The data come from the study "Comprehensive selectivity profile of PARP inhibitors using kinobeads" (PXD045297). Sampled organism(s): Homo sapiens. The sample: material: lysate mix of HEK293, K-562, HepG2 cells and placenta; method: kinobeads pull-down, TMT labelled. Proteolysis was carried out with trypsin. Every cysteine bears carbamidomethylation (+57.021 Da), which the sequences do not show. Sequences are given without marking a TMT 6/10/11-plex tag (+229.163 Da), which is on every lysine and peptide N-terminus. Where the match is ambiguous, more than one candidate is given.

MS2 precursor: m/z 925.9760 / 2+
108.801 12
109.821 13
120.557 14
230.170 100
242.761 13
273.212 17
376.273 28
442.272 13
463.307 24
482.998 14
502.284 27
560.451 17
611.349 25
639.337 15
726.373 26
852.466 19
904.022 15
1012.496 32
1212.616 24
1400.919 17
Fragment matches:
230.170 → tag ion
273.212 → a1
376.273 → y1
463.307 → y2
502.284 → b3
611.349 → a4
639.337 → b4
726.373 → b5
852.466 → y7
1012.496 → y8
1212.616 → y10
Call: ASNHSLCSGSSASK
Assignment confidence: high
Next best: none close
Modifications: only the fixed ones | Share of listed intensity explained: 73% | Protein: Serine/threonine-protein kinase/endoribonuclease IRE1 (ERN1, O75460) | Neutral mass: 1849.937 Da